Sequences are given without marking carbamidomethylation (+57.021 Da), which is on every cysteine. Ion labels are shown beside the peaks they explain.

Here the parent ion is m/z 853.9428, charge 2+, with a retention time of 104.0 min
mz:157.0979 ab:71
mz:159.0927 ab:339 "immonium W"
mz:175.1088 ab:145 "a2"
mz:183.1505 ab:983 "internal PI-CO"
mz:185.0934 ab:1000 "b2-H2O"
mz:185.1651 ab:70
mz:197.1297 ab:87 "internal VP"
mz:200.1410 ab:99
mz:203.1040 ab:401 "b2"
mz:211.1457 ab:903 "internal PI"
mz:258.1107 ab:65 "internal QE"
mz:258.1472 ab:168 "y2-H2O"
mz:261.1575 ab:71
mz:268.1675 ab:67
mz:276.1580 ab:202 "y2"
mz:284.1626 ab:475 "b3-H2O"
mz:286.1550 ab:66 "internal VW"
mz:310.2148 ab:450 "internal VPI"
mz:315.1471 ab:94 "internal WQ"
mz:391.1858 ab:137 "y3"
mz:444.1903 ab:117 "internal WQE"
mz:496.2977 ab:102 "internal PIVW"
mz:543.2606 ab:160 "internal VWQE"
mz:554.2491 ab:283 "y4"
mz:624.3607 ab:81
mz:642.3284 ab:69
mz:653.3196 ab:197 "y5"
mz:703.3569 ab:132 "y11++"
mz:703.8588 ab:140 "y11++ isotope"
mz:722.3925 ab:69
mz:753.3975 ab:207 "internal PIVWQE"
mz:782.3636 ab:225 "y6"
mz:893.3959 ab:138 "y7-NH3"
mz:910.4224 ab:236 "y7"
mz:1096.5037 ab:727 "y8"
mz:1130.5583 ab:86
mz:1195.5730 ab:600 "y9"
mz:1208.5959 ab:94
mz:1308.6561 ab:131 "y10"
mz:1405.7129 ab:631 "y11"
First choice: TTVPIVWQEVYDEK
Confidence: very high
Modifications: none | Monoisotopic mass: 1705.8563 Da | Share of listed intensity explained: 92% | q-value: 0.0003 | Precursor neutral mass: 1705.871 Da | Order not fixed by the main ion series: E13-K14

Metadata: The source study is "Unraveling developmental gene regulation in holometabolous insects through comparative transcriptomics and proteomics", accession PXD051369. Sample: Bombyx mori. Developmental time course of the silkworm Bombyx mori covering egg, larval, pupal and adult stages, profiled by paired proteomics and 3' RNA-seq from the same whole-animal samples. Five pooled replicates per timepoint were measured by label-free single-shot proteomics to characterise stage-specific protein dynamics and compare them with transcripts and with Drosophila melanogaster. Conditions of this sample: material: whole animal; time: egg, freshly laid (white); stage: egg. Proteolysis was carried out with trypsin. Recorded with HCD fragmentation (instrument: Orbitrap Exploris 480).